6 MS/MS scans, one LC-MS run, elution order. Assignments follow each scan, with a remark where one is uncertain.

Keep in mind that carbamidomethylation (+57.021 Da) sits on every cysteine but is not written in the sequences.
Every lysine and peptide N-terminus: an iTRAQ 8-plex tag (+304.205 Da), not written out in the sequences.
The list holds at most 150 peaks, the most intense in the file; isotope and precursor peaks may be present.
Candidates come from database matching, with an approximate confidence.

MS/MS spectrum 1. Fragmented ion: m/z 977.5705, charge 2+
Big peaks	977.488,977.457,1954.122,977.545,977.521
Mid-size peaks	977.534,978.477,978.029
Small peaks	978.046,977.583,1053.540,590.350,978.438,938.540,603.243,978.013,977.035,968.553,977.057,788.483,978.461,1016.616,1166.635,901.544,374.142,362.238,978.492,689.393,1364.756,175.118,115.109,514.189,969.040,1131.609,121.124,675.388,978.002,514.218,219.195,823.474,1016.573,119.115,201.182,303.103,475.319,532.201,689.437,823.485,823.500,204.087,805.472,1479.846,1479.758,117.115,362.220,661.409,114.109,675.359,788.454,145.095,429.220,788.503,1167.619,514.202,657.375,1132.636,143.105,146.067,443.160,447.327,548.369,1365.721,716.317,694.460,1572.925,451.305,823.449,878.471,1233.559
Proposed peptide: GIDVVLN[+0.9840]DESKR, 90%
Assignments: {"1053.540": "y6", "590.350": "b3", "938.540": "y5", "968.553": "parent-H2O^2", "788.483": "b5", "1166.635": "y7", "362.238": "b1", "1364.756": "y9", "175.118": "y1", "115.109": "tag reporter", "969.040": "parent-NH3^2", "1131.609": "b8", "1016.573": "b7", "119.115": "tag reporter", "475.319": "b2", "823.500": "y4", "805.472": "y4-H2O", "117.115": "tag reporter", "114.109": "tag reporter", "447.327": "a2", "694.460": "y3"}

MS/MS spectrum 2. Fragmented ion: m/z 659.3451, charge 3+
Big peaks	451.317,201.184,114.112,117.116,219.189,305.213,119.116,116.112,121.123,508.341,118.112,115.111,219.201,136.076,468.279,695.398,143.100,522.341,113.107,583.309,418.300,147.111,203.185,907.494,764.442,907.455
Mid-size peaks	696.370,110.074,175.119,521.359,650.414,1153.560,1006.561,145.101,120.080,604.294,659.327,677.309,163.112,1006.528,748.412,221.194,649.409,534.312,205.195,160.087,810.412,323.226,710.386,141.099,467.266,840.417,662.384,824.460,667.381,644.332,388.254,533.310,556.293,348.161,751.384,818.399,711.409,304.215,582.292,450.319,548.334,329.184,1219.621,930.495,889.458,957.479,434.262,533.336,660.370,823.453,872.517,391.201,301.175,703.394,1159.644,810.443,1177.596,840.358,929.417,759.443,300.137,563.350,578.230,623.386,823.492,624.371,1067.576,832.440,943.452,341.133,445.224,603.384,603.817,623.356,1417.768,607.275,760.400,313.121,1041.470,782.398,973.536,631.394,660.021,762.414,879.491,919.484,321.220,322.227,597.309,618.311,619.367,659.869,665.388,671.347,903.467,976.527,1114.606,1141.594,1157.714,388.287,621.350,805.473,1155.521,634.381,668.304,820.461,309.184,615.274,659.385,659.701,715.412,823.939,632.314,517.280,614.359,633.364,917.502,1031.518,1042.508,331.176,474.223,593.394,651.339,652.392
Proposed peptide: LN[+0.9840]TDTGVM[+15.9949]LSDGK, 70%
Assignments: {"451.317": "y1", "114.112": "tag reporter", "117.116": "tag reporter", "305.213": "whole tag", "119.116": "tag reporter", "116.112": "tag reporter", "121.123": "tag reporter", "508.341": "y2", "118.112": "tag reporter", "115.111": "tag reporter", "113.107": "tag reporter", "418.300": "b1", "907.455": "b6", "1153.560": "b8", "1006.528": "b7", "710.386": "y4", "533.310": "b2", "889.458": "b6-H2O", "823.492": "y5", "832.440": "b5-H2O", "623.356": "y3", "805.473": "y5-H2O"}

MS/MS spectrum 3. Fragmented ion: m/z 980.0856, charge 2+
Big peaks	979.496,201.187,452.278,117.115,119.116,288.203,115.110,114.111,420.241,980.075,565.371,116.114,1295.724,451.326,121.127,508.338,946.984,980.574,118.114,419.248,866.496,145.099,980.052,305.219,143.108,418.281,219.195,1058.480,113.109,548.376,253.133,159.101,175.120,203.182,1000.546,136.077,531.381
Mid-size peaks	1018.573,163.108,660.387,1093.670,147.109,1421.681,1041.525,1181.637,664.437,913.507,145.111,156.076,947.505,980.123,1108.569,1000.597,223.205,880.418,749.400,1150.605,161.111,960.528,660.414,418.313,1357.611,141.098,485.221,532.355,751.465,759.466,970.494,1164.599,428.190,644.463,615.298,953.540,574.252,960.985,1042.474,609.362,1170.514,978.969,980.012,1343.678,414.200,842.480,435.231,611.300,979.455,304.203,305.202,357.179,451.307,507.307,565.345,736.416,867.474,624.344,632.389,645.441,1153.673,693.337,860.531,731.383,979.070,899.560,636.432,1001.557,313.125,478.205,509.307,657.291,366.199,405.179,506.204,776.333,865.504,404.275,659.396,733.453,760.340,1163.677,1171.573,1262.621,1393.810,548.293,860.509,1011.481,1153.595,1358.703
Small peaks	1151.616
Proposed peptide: FLVSN[+0.9840]SAAGSVIGK, 60%
Assignments: {"452.278": "b1", "117.115": "tag reporter", "119.116": "tag reporter", "115.110": "tag reporter", "114.111": "tag reporter", "980.075": "parent^2", "565.371": "b2", "116.114": "tag reporter", "1295.724": "y11", "451.326": "y1", "508.338": "y2", "980.574": "parent^2 M+1", "118.114": "tag reporter", "866.496": "b5", "113.109": "tag reporter", "1093.670": "y9", "664.437": "b3", "751.465": "b4", "953.540": "b6", "636.432": "a3", "733.453": "b4-H2O"}

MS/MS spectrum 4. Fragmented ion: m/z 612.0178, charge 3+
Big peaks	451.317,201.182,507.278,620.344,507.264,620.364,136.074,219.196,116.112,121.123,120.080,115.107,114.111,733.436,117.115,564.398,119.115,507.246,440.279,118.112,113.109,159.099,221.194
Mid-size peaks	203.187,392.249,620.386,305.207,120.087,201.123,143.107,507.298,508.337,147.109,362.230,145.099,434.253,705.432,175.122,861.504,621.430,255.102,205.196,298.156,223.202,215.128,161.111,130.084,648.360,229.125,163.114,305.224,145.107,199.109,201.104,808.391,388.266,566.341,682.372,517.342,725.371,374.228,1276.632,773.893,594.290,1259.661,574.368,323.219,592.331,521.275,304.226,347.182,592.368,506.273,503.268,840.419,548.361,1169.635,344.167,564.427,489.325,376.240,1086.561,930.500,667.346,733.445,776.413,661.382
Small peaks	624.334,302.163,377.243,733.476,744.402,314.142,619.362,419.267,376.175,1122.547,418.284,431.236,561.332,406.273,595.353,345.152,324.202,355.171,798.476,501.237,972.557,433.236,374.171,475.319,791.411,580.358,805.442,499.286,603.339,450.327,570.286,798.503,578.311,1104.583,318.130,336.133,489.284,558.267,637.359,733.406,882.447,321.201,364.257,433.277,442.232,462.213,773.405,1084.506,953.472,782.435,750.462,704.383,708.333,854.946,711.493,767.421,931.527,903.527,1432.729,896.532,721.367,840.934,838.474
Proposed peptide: SDLLQSSSFLK at M+1, 98%
Assignments: {"451.317": "y1", "507.278": "b2", "620.364": "b3", "116.112": "tag reporter", "121.123": "tag reporter", "115.107": "tag reporter", "114.111": "tag reporter", "733.436": "b4", "117.115": "tag reporter", "564.398": "y2", "119.115": "tag reporter", "118.112": "tag reporter", "113.109": "tag reporter", "392.249": "b1", "861.504": "b5", "592.368": "a3", "972.557": "y6", "798.503": "y4", "1104.583": "b8-H2O", "364.257": "a1"}

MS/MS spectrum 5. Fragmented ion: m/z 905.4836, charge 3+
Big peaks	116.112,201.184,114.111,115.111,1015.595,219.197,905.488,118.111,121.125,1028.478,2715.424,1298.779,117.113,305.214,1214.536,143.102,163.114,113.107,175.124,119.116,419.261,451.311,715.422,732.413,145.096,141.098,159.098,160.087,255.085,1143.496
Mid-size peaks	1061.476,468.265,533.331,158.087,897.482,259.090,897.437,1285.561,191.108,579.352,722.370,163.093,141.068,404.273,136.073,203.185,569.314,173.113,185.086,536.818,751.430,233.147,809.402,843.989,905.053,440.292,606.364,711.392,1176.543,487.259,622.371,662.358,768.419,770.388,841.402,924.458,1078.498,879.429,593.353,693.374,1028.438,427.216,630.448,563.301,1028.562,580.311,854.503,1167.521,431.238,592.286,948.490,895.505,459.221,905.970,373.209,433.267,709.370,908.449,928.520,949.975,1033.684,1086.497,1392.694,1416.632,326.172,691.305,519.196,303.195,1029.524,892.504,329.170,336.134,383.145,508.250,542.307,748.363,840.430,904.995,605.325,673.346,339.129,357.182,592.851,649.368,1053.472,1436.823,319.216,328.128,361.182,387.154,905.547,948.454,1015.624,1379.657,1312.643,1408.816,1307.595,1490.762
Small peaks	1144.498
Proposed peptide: YKN[+0.9840]GILMAADMGGSYGSTLR, 99%
Assignments: {"116.112": "tag reporter", "114.111": "tag reporter", "115.111": "tag reporter", "1015.595": "b3", "118.111": "tag reporter", "1028.478": "y10", "1298.779": "b6", "117.113": "tag reporter", "1214.536": "y12", "113.107": "tag reporter", "119.116": "tag reporter", "715.422": "b7^2", "1143.496": "y11", "468.265": "b1", "897.437": "y9", "1285.561": "y13", "136.073": "immonium Y", "536.818": "b4^2", "841.402": "y17-H2O^2", "879.429": "y9-H2O", "593.353": "b5^2", "1416.632": "y14", "840.430": "y8", "1144.498": "y11 M+1"}

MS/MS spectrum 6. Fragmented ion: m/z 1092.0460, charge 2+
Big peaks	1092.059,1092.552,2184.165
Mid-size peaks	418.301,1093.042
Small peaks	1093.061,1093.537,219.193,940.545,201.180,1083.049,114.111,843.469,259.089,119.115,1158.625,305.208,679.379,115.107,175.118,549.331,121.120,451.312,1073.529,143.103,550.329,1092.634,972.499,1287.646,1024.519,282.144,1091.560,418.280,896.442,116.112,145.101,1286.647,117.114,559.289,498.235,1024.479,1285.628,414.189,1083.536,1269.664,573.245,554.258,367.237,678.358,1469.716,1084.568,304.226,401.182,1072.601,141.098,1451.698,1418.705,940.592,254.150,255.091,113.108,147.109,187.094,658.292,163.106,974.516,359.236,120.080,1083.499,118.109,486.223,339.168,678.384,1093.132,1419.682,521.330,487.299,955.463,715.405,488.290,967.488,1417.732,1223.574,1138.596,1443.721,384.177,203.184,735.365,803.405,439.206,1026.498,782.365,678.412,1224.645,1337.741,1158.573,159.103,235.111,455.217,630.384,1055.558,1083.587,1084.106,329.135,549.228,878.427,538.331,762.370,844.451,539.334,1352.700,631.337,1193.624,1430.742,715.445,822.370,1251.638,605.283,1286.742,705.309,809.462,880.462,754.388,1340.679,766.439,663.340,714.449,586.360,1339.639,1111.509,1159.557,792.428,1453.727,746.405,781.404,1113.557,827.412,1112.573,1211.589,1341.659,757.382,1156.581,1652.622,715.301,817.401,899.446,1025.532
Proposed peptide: LMESMQSVEEQVQALR at M+1, 35%; LMESMQ[+0.9840]SVEEQVQALR, 35%; LMESMQSVEEQ[+0.9840]VQALR, 15%; LMESMQSVEEQVQ[+0.9840]ALR, 5%
Assignments for the first candidate: {"1092.059": "parent^2 M+1", "1092.552": "parent^2 M+2", "418.301": "b1", "1093.061": "parent^2 M+3", "1083.049": "parent-NH3^2", "114.111": "tag reporter", "843.469": "y7", "119.115": "tag reporter", "1158.625": "y10", "115.107": "tag reporter", "175.118": "y1", "549.331": "b2", "121.120": "tag reporter", "550.329": "b2 M+1", "972.499": "y8", "1287.646": "y11 M+1", "1024.519": "b6", "1091.560": "parent^2", "896.442": "b5", "116.112": "tag reporter", "1286.647": "y11", "117.114": "tag reporter", "1269.664": "y11-NH3", "1451.698": "b10-NH3", "113.108": "tag reporter", "359.236": "y3", "118.109": "tag reporter", "486.223": "VEEQ internal", "678.384": "b3", "487.299": "y4", "1417.732": "y12", "878.427": "b5-H2O", "586.360": "y5", "1339.639": "b9", "817.401": "y14^2", "1025.532": "b6 M+1"}

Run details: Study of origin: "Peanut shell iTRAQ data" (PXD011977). Organism of origin: Arachis hypogaea. Digestion of the proteins employed trypsin. Acquisition instrument: TripleTOF 5600.